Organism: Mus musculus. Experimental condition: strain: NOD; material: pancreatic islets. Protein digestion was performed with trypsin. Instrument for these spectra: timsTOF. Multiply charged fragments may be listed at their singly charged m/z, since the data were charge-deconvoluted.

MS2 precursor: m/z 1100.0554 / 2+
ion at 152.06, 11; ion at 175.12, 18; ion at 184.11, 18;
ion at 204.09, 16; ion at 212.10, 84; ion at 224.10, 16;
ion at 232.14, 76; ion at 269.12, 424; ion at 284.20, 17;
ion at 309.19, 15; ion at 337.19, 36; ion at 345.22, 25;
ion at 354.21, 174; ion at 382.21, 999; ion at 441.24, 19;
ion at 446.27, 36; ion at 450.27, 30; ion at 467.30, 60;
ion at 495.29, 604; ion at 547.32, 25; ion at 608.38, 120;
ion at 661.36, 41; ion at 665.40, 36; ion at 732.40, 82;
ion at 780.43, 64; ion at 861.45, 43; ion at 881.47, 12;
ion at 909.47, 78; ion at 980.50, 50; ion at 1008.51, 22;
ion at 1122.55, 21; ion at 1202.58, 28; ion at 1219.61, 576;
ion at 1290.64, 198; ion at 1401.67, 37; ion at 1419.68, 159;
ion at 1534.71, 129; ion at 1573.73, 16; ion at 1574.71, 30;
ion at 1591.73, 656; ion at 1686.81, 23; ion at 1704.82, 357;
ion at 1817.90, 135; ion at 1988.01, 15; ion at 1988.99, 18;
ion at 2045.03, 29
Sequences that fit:
#1 [Carbamidomethyl]-PGGLLLGDEAPNFEANTTIGR (strong)
Chemical formula: C95H151N27O33
Explained intensity: 97%
Bonds covered: 20 of 20
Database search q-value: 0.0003
Source protein: Peroxiredoxin-6 (Prdx6, O08709)
Taxon: Mus musculus
Precursor neutral mass: 2198.096 Da
Order taken from the database: none
Peak labels: 175.12 -> y1; 232.14 -> y2; 345.22 -> y3; 446.27 -> y4; 547.32 -> y5; 661.36 -> y6; 732.40 -> y7; 861.45 -> y8; 1008.51 -> y9; 1122.55 -> y10; 1219.61 -> y11; 1290.64 -> y12; 1419.68 -> y13; 1534.71 -> y14; 1591.73 -> y15; 1704.82 -> y16; 1817.90 -> y17; 1988.01 -> y19; 2045.03 -> y20; 212.10 -> b2; 269.12 -> b3; 382.21 -> b4; 495.29 -> b5; 608.38 -> b6; 665.40 -> b7; 780.43 -> b8; 909.47 -> b9; 980.50 -> b10; 1202.58 -> y11-NH3; 1401.67 -> y13-H2O; 1573.73 -> y15-H2O; 1574.71 -> y15-NH3; 1686.81 -> y16-H2O; 184.11 -> a2; 354.21 -> a4; 467.30 -> a5; 881.47 -> a9; 284.20 -> internal-GLL